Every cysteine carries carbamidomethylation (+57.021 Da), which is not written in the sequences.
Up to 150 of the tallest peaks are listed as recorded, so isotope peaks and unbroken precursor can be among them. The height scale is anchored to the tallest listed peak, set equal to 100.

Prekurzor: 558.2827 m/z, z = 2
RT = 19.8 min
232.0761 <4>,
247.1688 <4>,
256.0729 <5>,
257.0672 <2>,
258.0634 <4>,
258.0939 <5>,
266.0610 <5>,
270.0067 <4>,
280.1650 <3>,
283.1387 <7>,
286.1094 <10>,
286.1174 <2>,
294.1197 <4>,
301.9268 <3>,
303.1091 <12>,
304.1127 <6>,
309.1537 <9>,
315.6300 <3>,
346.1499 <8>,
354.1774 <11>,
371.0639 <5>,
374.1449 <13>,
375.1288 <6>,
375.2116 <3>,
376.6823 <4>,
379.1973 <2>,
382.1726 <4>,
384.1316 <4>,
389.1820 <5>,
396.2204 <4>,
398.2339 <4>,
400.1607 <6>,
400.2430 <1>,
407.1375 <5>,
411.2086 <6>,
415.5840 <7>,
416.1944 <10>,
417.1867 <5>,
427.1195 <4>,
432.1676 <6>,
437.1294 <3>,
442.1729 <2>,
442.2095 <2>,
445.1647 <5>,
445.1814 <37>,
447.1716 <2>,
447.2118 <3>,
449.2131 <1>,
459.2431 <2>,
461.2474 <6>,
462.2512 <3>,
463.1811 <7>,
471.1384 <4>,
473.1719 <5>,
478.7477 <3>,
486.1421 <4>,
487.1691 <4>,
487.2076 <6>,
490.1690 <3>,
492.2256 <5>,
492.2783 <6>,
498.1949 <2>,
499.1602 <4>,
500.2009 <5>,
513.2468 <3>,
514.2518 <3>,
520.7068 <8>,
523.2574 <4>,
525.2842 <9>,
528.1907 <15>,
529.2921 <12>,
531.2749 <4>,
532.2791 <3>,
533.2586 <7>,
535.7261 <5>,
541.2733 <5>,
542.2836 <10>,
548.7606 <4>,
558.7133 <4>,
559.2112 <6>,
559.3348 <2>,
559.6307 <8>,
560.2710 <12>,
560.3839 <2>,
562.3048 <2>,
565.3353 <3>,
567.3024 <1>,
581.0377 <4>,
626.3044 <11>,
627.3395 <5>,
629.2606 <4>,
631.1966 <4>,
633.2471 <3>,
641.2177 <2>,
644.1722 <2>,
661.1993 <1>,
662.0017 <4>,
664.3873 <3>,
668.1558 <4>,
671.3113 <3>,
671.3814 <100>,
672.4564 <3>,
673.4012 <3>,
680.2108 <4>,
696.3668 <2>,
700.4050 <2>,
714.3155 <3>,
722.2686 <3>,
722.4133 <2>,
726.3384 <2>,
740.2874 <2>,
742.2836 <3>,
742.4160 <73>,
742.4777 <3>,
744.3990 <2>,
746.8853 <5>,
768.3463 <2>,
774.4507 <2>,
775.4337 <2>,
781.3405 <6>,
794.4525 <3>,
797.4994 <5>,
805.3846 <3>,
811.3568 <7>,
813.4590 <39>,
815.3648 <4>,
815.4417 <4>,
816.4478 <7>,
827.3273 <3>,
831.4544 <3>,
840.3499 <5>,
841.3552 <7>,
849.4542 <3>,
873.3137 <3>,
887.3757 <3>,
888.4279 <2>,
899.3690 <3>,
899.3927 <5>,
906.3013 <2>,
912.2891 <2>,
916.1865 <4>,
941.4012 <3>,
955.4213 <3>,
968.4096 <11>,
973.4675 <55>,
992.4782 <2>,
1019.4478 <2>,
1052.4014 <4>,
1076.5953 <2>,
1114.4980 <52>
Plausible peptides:
* AACAALPSGAAR | 60%
Ion assignments: 303.11: b3 | 346.15: a4 | 374.14: b4 | 398.23: y9-18^2 | 416.19: int CAAL | 417.19: a5 | 445.18: b5 | 461.25: y5 | 462.25: y5+i | 514.25: y11-17^2 | 541.27: y6-17 | 671.38: y7 | 742.42: y8 | 813.46: y9 | 973.47: y10

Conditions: The analysed material came from Caulobacter vibrioides NA1000. Conditions of this sample: strain: NA1000; medium: PYE. Proteins were proteolysed with trypsin. The peptides were measured on timsTOF Pro.